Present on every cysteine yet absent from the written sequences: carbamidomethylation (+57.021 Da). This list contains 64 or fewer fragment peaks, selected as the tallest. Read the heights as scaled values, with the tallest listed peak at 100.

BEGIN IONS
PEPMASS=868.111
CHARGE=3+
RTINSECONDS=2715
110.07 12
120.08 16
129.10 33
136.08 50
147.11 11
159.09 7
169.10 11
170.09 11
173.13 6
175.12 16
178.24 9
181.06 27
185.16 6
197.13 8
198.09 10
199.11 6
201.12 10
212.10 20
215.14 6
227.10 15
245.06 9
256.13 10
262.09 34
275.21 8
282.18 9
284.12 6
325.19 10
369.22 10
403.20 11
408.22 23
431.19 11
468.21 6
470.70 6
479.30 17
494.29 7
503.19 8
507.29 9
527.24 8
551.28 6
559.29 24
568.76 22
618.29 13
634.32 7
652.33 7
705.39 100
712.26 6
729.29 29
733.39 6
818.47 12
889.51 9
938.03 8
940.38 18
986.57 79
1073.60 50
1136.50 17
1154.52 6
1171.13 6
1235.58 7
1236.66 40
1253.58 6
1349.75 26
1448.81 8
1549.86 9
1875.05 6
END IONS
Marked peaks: y1 147.11; y2 275.21; y4 479.30; y6 705.39; y7 818.47; y8 889.51; y9 986.57; y10 1073.60; y11 1236.66; y12 1349.75; y13 1448.81; y14 1549.86; y22²⁺ 1171.13; b2 262.09; b5 503.19; b7 729.29; b9 940.38; b11 1154.52; b12 1253.58; y1-H2O 129.10; b2-CH4SO 198.09; b2-NH3 245.06; b7-NH3 712.26; b11-H2O 1136.50; b12-H2O 1235.58; internal-PA 169.10; internal-TV-CO 173.13; internal-LT-H2O 197.13; internal-PE-CO 199.11; internal-TV 201.12; internal-PN 212.10; internal-LT 215.14; internal-PE 227.10; internal-SPA 256.13; internal-PAL 282.18; internal-PEG 284.12; internal-PNL 325.19; internal-PEGF 431.19; internal-PEPNL 551.28; internal-PEGFK 559.29; internal-PEPNLT 652.33; imm(F) 120.08; imm(Y) 136.08
Proposed sequence: NM(ox)GPSPEPNLTVLYSPALPEGFKK
Confidence: 0.99
PTMs: oxidation on M2 | Explained intensity: 77% | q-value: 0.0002 | Order not shown by the fragments: N1-M2, G3-S5, P6-E7, P8-N9, P19-E20, G21-F22

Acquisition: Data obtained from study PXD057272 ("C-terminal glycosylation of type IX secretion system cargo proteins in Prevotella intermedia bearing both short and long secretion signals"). Taxon: Prevotella intermedia ATCC 25611 = DSM 20706. Anaerobic culture 24 h; membrane, vesicle and culture fluid fractions; partial TFMS deglycosylation; SDS-PAGE into 12 gel segments, in-gel trypsin digestion; nanoLC-MS/MS on Orbitrap Fusion Lumos with FAIMS (-25/-45 V), HCD and targeted CID. Recorded for this sample: strain: ATCC 25611; medium: brain-heart infusion and tryptic soy broth with hemin, vitamin K and cysteine; time: 24 h growth. Digestion was done with trypsin. The measurements were made on Orbitrap Fusion Lumos.